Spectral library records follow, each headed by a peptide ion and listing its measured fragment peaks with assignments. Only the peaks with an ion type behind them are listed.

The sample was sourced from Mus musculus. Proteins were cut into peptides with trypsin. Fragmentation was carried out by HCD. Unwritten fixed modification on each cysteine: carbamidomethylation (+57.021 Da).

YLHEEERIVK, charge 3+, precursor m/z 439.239
102.055	5	imm E
110.072	70	imm H
112.087	2	imm R-NH3
129.102	28	y1-H2O
130.087	25	y1-NH3
136.076	100	imm Y
147.113	22	y1
223.155	4	internal LH-CO
239.114	8	internal HE-CO
246.181	1	y2
249.098	5	internal HE-H2O
249.160	31	a2
251.150	10	internal LH
267.109	12	internal HE
277.155	1	b2
322.708	4	y5++
347.189	9	y8+++
384.884	2	y9+++
414.214	1	b3
433.230	3	prec-H2O+++
442.745	2	y7-H2O++
479.226	4	b7++
511.768	2	y8-NH3++
520.281	20	y8++
544.237	5	internal EEER
576.823	1	y9++
644.409	2	y5
773.454	12	y6
902.495	19	y7
Confidence in the match: 0.99

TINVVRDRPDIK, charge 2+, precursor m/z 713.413
129.102	25	y1-H2O
130.087	13	y1-NH3
147.113	19	y1
186.124	10	internal NV-CO
187.144	84	a2
213.087	11	internal PD
214.118	4	internal NV
215.139	25	b2
242.186	3	y2-H2O
260.196	16	y2
329.182	22	b3
428.251	3	b4
472.277	9	y4
477.778	10	b8++
583.817	100	b10++
597.832	5	y10-NH3++
628.378	17	y5
640.357	4	b11++
654.373	3	y11-NH3++
704.408	19	prec-H2O++
704.898	23	prec-NH3++
743.405	3	y6
798.445	25	b7
882.479	3	y7-NH3
937.520	3	b8-NH3
981.546	13	y8-NH3
1080.620	3	y9-NH3
1149.596	10	b10-NH3
1194.658	5	y10-NH3
Confidence in the match: 0.99

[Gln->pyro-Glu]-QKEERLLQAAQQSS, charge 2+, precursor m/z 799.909
101.071	100	imm Q
106.050	32	y1
175.071	7	y2-H2O
193.082	38	y2
240.134	24	b2
271.139	21	internal QAA
303.129	55	y3-H2O
304.113	9	y3-NH3
321.140	29	y3
328.161	8	internal AQQ
351.166	8	b3-H2O
399.198	6	internal QAAQ
431.188	22	y4-H2O
496.263	6	b8-NH3++
504.776	8	b8++
531.291	6	b9-H2O++
540.295	29	b9++
575.814	10	b10++
654.317	19	b5
739.408	24	a6
767.402	24	b6
852.491	43	a7
880.486	47	b7
980.549	18	a8
1008.546	74	b8
1051.586	52	a9
1079.584	61	b9
1122.626	55	a10
1150.619	73	b10
1250.680	28	a11
1278.674	43	b11
Confidence in the match: 0.99

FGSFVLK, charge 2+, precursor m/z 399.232
120.081	100	imm F
129.103	8	y1-H2O
130.087	5	y1-NH3
147.113	8	y1
177.103	5	a2
205.098	4	b2
207.113	3	internal SF-CO
219.150	2	internal FV-CO
235.108	5	internal SF
242.187	2	y2-H2O
247.145	2	internal FV
260.197	10	y2
274.119	12	b3-H2O
292.130	9	b3
334.177	4	internal SFV
359.266	3	y3
391.198	5	internal GSFV
506.335	1	y4
593.366	2	y5
632.378	1	y6-H2O
650.389	9	y6
Confidence in the match: 0.99

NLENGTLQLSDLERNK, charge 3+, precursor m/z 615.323
101.071	9	imm Q
102.055	10	imm E
129.102	16	y1-H2O
130.087	7	y1-NH3
131.082	2	y2++
147.113	9	y1
159.077	3	internal GT
172.072	3	internal NG
183.113	32	internal LS-H2O
187.144	5	internal TL-CO
197.129	4	internal TL-H2O
200.140	100	a2
201.124	5	internal LS
211.108	11	b2-NH3
214.155	3	internal LQ-CO
215.139	8	internal TL
225.124	3	internal LE-H2O
226.082	9	internal EN-H2O
228.134	20	b2
242.150	14	internal LQ
243.134	4	internal LE
244.093	3	internal EN
255.109	13	internal NGT-H2O
261.156	4	y2
273.119	7	internal NGT
298.140	5	internal LSD-H2O
316.151	2	internal LSD
340.151	3	b3-NH3
357.177	8	b3
400.230	2	y3-NH3
417.258	12	y3
514.262	2	internal DLER
543.284	4	y9-NH3++
546.300	5	y4
551.797	3	y9++
608.338	5	y10++
642.360	3	y5-NH3
659.384	22	y5
744.395	2	y13++
744.896	3	y13++ iso1
757.386	2	y6-NH3
774.410	11	y6
800.409	3	y14-NH3++
843.431	4	y7-H2O
844.421	6	y7-NH3
861.443	37	y7
956.517	3	y8-H2O
957.507	4	y8-NH3
974.528	27	y8
1084.580	4	y9-H2O
1085.562	8	y9-NH3
1102.587	11	y9
1215.672	4	y10
Confidence in the match: 0.99